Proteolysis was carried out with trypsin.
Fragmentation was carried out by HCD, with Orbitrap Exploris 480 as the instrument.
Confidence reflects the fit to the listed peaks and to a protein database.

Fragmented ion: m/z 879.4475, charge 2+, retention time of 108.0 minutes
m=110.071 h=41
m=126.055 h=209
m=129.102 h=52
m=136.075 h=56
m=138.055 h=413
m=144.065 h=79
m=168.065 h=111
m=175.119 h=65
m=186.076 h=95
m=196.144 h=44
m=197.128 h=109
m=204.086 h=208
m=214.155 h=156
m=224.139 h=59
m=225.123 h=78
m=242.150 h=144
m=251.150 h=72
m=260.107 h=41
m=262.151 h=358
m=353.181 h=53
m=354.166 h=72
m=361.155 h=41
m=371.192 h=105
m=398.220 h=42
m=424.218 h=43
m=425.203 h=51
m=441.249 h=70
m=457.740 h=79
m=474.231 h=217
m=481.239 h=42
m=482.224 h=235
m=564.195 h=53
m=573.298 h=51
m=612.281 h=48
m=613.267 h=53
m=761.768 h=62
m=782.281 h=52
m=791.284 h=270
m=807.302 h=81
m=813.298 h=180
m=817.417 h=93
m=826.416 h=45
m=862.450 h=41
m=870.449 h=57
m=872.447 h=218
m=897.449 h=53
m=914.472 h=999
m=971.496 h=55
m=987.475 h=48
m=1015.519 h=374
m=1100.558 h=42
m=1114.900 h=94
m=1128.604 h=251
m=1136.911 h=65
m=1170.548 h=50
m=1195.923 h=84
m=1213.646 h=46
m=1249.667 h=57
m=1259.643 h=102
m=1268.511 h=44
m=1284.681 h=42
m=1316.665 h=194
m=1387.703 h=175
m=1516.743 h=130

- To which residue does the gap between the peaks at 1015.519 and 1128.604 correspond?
  Subtraction gives 113.085, which matches the residue mass of leucine or isoleucine (L/I) (113.084).

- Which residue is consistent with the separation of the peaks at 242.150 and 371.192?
  The separation is 129.042, consistent with glutamate (E) at residue mass 129.043.

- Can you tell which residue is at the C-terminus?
  R, arginine.

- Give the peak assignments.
  175.12 y1 +R | 262.15 y2 +S | 474.23 y4 +PD | 573.30 y5 +V | 817.42 y7 +PF | 914.47 y8 +P | 457.74 y8++ | 1015.52 y9 +T | 1128.60 y10 +L | 1259.64 y11 +M | 1316.67 y12 +G | 1387.70 y13 +A | 1516.74 y14 +E | 242.15 b2 +QL | 371.19 b3 +E | 897.45 y8-NH3 | 224.14 b2-H2O | 225.12 b2-NH3 | 353.18 b3-H2O | 354.17 b3-NH3 | 424.22 b4-H2O | 425.20 b4-NH3 | 481.24 b5-H2O | 482.22 b5-NH3 | 612.28 b6-H2O | 613.27 b6-NH3 | 826.42 b8-H2O | 214.16 a2 | 870.45 precursor-H2O++ | 197.13 internal VP | 260.11 internal AGM | 441.25 internal PPFV

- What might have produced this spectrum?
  {"QLEAGMLTPPFVPDSR": "secure"}